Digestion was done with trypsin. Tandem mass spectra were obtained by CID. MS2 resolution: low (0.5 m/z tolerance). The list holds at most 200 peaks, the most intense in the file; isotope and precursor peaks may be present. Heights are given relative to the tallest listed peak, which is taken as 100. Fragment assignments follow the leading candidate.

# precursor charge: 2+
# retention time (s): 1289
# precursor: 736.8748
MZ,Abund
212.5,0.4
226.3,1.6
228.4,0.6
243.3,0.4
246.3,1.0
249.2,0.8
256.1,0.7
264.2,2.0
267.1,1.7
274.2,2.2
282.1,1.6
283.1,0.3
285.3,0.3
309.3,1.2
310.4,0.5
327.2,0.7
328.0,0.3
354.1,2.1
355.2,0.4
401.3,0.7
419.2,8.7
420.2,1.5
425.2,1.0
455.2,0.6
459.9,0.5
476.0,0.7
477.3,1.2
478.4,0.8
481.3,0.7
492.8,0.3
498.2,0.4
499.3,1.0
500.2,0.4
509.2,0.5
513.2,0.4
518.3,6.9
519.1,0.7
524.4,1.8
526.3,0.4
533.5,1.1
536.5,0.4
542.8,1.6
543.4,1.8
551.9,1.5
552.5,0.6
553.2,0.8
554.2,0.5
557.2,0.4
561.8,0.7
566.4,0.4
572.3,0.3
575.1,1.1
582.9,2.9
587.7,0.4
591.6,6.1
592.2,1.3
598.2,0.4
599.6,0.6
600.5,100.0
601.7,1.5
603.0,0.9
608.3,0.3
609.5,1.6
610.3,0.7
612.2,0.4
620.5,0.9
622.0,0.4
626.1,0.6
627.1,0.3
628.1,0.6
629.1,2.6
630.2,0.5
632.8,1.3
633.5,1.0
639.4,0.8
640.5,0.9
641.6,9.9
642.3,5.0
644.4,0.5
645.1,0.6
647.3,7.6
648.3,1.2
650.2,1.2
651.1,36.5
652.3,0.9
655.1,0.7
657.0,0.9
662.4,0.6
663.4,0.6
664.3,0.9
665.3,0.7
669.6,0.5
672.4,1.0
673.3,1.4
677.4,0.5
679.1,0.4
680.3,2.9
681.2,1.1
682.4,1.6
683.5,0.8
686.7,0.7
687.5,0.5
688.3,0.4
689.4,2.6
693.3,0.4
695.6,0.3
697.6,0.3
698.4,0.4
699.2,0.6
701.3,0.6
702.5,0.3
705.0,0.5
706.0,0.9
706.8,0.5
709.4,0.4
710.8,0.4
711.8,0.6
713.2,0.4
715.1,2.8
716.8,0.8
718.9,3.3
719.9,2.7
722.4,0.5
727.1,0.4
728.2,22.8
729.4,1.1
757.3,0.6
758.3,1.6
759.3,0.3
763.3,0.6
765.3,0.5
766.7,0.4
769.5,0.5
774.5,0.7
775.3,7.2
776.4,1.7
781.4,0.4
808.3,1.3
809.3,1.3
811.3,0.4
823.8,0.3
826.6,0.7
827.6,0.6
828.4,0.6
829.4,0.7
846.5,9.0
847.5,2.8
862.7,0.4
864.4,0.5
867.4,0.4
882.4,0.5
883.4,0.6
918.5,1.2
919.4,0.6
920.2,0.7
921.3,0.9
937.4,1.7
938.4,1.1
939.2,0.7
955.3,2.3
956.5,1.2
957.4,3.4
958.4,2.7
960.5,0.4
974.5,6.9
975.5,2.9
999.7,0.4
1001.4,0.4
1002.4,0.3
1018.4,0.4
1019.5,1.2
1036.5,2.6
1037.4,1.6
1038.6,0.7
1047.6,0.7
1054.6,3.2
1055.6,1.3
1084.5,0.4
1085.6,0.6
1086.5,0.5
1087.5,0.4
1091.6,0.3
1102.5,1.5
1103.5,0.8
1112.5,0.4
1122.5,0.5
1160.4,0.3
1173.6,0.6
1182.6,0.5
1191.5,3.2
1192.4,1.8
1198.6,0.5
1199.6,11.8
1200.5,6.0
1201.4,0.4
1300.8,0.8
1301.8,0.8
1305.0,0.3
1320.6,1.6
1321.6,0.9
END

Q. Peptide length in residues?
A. Peptide length = 13 residues.

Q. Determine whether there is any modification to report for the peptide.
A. Yes. Reportable: a heavy SILAC label on K13.

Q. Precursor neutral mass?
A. 1471.735 Da, calculated as (m/z − 1.00728) × 2.

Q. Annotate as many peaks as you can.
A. 600.5: y10^2+, 651.1: y11^2+, 728.2: parent-H2O^2+, 1199.6: y10, 846.5: y7, 419.2: y3, 647.3: y5, 775.3: y6, 518.3: y4, 974.5: y8, 1200.5: y10 isotope, 957.4: y8-NH3, 1054.6: b10, 1191.5: b11, 680.3: b7-H2O, 975.5: y8 isotope, 847.5: y7 isotope, 1036.5: b10-H2O, 955.3: b9, 274.2: b3, 354.1: b4-NH3, 264.2: y2-H2O, 1192.4: b11 isotope, 776.4: y6 isotope, 1037.4: b10-H2O isotope, 420.2: y3 isotope, 1055.6: b10 isotope, 648.3: y5 isotope, 681.2: b7-H2O isotope, 519.1: y4 isotope, 355.2: b4-NH3 isotope

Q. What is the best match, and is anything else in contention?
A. TATPQQAQEVHEK[+6.0201]
Probability correct: 0.99
Not ruled out: none

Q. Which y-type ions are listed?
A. y3, y4, y5, y6, y7, y8, y10 and y11.